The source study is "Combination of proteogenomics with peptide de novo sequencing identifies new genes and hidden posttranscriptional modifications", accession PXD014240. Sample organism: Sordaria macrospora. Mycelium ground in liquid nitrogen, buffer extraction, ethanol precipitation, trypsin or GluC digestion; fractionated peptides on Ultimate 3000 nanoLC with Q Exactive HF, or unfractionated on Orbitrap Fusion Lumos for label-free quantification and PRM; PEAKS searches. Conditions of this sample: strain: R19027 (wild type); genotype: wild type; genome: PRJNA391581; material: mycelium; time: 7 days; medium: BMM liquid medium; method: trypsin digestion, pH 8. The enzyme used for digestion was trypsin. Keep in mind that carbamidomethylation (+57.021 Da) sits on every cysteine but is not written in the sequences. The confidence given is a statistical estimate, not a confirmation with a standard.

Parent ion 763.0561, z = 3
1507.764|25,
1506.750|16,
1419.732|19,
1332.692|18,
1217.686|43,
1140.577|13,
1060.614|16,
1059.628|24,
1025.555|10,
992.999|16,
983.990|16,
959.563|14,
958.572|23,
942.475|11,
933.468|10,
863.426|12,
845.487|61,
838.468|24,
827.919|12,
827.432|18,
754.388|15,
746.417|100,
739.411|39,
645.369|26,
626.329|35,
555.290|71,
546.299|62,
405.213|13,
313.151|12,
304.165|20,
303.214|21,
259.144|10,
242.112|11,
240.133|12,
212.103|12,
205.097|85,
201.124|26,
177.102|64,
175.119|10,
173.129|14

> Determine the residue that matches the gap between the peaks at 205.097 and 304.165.
The residue mass of valine (V) is 99.068, which matches the gap of 99.068.

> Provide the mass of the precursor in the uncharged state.
2286.146 Da, where the mass equals 3 times (m/z − 1.00728).

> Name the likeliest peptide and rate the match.
GFVTGTAFSSDGTTLVTVGADRK (prob. 99%)

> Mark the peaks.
{"internal-VT-CO": 173.129, "a2": 177.102, "internal-VT": 201.124, "b2": 205.097, "y2": 303.214, "b3": 304.165, "b4": 405.213, "y5": 546.299, "y6": 645.369, "y7": 746.417, "y16 2+": 827.432, "y8": 845.487, "y19-NH3 2+": 933.468, "y9": 958.572, "y20-NH3 2+": 983.990, "y10": 1059.628, "y12": 1217.686, "y13": 1332.692, "y14": 1419.732, "y15": 1506.750, "y15 iso1": 1507.764}

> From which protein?
Anaphase-promoting complex subunit 4-like WD40 domain-containing protein (SMACR_06119, A0A8S8ZWC2), residues 189 to 211.